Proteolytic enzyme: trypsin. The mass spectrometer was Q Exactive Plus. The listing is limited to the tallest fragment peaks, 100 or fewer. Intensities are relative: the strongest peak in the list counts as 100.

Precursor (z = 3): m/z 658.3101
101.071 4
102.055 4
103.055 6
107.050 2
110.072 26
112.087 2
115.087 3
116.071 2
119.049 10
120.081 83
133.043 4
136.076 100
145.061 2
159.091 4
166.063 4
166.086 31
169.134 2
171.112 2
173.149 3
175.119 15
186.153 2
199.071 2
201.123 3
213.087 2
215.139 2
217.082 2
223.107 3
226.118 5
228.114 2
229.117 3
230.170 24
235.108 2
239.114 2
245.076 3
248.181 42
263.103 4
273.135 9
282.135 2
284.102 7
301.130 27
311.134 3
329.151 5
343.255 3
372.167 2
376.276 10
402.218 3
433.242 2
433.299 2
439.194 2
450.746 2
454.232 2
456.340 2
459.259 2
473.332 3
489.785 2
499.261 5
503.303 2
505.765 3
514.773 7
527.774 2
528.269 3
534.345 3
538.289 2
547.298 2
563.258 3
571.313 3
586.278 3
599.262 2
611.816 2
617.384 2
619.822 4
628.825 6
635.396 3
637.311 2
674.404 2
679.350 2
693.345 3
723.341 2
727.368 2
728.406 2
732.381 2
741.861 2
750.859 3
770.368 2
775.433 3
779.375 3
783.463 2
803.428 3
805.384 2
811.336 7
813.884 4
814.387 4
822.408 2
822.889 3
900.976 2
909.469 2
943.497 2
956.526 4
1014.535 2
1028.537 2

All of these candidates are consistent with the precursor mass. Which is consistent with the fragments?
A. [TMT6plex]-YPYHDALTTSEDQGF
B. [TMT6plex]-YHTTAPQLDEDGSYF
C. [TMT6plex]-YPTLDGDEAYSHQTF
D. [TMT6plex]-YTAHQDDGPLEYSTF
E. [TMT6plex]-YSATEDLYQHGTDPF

B; [TMT6plex]-YHTTAPQLDEDGSYF.

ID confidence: 0.99
Identified fragments: 101.07 Q immonium; 102.06 E immonium; 110.07 H immonium; 120.08 F immonium; 136.08 Y immonium; 145.06 internal GS; 166.09 y1; 201.12 internal LD-28; 217.08 internal DE-28; 226.12 internal PQ; 229.12 internal LD; 230.17 cleaved tag; 239.11 internal HT; 245.08 internal DE; 329.15 y2; 402.22 b5^2; 450.75 b6^2; 454.23 internal PQLD; 505.77 b7-18^2; 514.77 b7^2; 571.31 b8^2; 619.82 b9-18^2; 628.83 b9^2; 693.35 b10^2; 732.38 b4; 741.86 b11-18^2; 750.86 b11^2; 770.37 b12-18^2; 775.43 a5; 779.38 b12^2; 803.43 b5; 813.88 b13-18^2; 814.39 b13-17^2; 822.89 b13^2; 1028.54 b7